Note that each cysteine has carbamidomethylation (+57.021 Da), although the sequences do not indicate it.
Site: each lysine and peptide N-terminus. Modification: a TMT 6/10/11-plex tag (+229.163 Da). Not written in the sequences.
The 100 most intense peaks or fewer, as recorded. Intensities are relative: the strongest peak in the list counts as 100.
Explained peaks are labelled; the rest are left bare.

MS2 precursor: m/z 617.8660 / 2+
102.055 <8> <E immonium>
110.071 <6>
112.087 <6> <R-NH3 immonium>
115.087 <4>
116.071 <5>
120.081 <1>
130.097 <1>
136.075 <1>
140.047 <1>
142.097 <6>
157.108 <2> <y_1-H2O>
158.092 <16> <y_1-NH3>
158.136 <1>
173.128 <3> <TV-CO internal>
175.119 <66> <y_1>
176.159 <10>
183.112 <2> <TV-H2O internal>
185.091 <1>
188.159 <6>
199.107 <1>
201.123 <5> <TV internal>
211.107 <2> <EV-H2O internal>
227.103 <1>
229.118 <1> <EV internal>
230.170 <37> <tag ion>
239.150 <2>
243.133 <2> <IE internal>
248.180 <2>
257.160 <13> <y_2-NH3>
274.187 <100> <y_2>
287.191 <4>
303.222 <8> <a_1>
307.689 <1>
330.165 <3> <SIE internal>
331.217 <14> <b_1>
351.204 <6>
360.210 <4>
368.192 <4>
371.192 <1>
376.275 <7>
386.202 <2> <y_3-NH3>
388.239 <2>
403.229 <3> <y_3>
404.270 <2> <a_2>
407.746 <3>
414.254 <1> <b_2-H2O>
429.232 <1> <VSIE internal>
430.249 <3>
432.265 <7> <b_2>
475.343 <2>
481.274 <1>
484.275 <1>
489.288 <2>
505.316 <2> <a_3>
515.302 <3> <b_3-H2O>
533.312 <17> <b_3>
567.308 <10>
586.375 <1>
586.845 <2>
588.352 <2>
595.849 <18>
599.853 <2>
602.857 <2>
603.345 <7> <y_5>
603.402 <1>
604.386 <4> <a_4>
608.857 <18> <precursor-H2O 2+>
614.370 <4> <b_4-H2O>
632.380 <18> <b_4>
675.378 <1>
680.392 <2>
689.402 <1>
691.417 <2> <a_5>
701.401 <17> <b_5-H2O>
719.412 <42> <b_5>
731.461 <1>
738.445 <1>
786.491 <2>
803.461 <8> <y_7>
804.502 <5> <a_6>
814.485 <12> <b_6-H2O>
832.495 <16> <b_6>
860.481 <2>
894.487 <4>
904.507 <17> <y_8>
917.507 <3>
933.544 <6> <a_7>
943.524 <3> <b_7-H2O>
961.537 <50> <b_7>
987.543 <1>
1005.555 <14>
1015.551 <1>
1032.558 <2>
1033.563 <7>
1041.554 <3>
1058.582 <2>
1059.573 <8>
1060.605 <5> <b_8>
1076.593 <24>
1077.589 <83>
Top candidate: TTTVSIEVR [near certain, 99%]
PTMs: only the fixed ones | Cleavages seen: 8 of 8 | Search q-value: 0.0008 | Source protein: K Homology domain-containing protein (NEMVEDRAFT_v1g211503, A7SFJ6) | Residues: 274-282 | Species: Nematostella vectensis | Neutral mass: 1233.717 Da | Order not shown by the fragments: none

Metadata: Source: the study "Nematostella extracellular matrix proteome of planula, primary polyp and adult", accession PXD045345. This one is from Nematostella vectensis. Experimental condition: material: decellularized mesoglea (extracellular matrix). The digesting enzyme was trypsin. Measurements were performed with Q Exactive as the instrument.